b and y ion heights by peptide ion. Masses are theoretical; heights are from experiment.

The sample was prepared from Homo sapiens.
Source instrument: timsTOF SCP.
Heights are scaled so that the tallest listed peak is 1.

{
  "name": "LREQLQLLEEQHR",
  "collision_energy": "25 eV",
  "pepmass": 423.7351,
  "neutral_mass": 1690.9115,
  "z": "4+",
  "m_z": [312.18, 349.66, 399.24, 406.21, 440.24, 462.75, 527.29, 569.28, 640.38, 698.32, 768.44, 811.41, 924.49],
  "intensity": [0.57, 0.72, 0.42, 0.60, 0.78, 0.59, 0.76, 0.98, 0.84, 1.00, 0.51, 0.54, 0.14],
  "assignment": ["y2", "y5 2+", "b3", "y6 2+", "y3", "y7 2+", "b4", "y4", "b5", "y5", "b6", "y6", "y7"]
}

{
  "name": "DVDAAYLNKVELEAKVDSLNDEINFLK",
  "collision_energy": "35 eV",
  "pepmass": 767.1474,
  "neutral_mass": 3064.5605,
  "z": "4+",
  "m_z": [260.20, 330.13, 401.17, 407.27, 439.73, 472.20, 496.76, 521.31, 634.39, 635.27, 730.87, 763.43, 862.39, 867.95, 878.46, 924.49, 937.48, 981.00, 992.50, 1037.54, 1038.55, 1159.62],
  "intensity": [0.09, 0.58, 0.37, 0.68, 0.56, 0.90, 0.97, 0.49, 0.44, 0.56, 1.00, 0.58, 0.59, 0.67, 0.44, 0.63, 0.55, 0.14, 0.52, 0.74, 0.52, 0.46],
  "assignment": ["y2", "b3", "b4", "y3", "y7 2+", "b5", "y8 2+", "y4", "y5", "b6", "b13 2+", "y6", "b8", "y15 2+", "y7", "y16 2+", "b17 2+", "b18 2+", "y8", "b19 2+", "y18 2+", "y20 2+"]
}

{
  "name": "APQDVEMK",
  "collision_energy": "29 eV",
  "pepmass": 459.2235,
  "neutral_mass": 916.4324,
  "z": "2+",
  "m_z": [278.15, 407.20, 412.18, 506.26, 511.25, 621.29, 749.35, 846.40],
  "intensity": [0.70, 0.87, 1.00, 0.94, 0.79, 0.93, 0.96, 0.60],
  "assignment": ["y2", "y3", "b4", "y4", "b5", "y5", "y6", "y7"]
}

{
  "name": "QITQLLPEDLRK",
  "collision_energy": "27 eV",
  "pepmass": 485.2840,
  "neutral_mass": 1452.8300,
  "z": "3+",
  "m_z": [303.21, 343.20, 379.21, 416.30, 435.76, 471.26, 492.30, 531.32, 556.33, 584.34, 606.85, 660.37, 757.42, 870.50, 983.59],
  "intensity": [0.47, 0.42, 0.73, 0.80, 0.52, 0.86, 0.57, 0.37, 0.51, 0.46, 0.43, 0.29, 1.00, 0.36, 0.21],
  "assignment": ["y2", "b3", "y6 2+", "y3", "y7 2+", "b4", "y8 2+", "y4", "y9 2+", "b5", "y10 2+", "y5", "y6", "y7", "y8"]
}

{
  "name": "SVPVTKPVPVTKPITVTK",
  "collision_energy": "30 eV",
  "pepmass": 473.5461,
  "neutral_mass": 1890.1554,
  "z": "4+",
  "m_z": [248.16, 347.23, 355.22, 444.28, 448.28, 502.81, 542.34, 561.36, 640.40, 658.41, 665.91, 754.97, 786.51, 887.56, 902.57, 1083.68],
  "intensity": [0.84, 0.46, 0.65, 0.96, 0.45, 0.94, 0.79, 0.92, 0.69, 0.83, 1.00, 0.90, 0.61, 0.96, 0.12, 0.29],
  "assignment": ["y2", "y3", "b7 2+", "y8 2+", "y4", "b10 2+", "y10 2+", "y5", "y12 2+", "y6", "b13 2+", "y14 2+", "y7", "y8", "y17 2+", "y10"]
}

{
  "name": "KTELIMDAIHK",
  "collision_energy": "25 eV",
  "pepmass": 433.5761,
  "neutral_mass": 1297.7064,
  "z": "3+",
  "m_z": [357.68, 397.26, 414.23, 468.29, 472.28, 535.29, 583.32, 585.36, 714.36, 827.44, 831.43],
  "intensity": [0.41, 0.41, 0.55, 1.00, 0.40, 0.62, 0.30, 0.93, 0.30, 0.26, 0.29],
  "assignment": ["y6 2+", "y3", "y7 2+", "y4", "b4", "y9 2+", "y5", "b5", "y6", "y7", "b7"]
}

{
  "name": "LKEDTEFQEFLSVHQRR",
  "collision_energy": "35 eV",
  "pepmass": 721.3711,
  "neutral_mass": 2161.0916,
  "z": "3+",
  "m_z": [242.19, 371.23, 391.72, 486.26, 521.80, 587.30, 596.34, 650.35, 716.35, 723.88, 788.40, 838.93, 896.44, 960.96],
  "intensity": [0.66, 0.68, 0.84, 0.57, 0.68, 0.35, 0.33, 0.39, 0.57, 0.20, 0.42, 0.41, 0.80, 1.00],
  "assignment": ["b2", "b3", "y6 2+", "b4", "y8 2+", "b5", "y4", "y10 2+", "b6", "y11 2+", "y12 2+", "y13 2+", "y14 2+", "y15 2+"]
}

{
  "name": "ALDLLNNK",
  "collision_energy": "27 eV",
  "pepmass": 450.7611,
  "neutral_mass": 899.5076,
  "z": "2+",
  "m_z": [300.16, 375.20, 413.24, 488.28, 601.37, 716.39, 829.48],
  "intensity": [0.60, 0.68, 0.90, 1.00, 0.85, 0.75, 0.61],
  "assignment": ["b3", "y3", "b4", "y4", "y5", "y6", "y7"]
}